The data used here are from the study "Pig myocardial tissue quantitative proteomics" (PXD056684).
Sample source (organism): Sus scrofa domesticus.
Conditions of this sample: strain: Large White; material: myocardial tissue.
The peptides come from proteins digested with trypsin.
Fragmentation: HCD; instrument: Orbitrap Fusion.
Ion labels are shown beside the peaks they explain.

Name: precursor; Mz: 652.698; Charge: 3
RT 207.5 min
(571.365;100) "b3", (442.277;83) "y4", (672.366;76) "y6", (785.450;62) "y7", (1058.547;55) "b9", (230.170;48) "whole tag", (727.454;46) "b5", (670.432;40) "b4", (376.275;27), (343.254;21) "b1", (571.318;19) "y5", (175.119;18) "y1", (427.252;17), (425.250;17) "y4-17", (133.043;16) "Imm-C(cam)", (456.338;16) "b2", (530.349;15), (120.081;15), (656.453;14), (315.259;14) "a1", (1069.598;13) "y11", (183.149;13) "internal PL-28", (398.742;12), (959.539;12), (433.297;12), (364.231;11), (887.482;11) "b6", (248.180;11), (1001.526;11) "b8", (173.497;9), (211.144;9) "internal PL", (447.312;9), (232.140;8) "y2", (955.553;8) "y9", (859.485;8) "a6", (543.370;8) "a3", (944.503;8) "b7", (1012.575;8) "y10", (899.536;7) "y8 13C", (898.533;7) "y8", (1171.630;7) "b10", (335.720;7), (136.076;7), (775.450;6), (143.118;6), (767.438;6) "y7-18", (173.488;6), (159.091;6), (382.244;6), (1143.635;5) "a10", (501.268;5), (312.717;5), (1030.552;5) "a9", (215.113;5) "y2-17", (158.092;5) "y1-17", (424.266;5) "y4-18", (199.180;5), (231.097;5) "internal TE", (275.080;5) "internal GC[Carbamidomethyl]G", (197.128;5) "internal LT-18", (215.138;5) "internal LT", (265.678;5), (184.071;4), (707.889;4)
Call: [TMT6plex]-ILDVGC[Carbamidomethyl]GGGLLTEPLGR
Est. probability: 99%
Alternatives: none in contention
Chemical formula: C82[13C]4H147N22[15N]O26S; Calculated mass: 1955.0713 Da; Bond coverage: 15 of 16; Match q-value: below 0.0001; Observed mass: 1955.072 Da; Residues the ladder does not order: P14-L15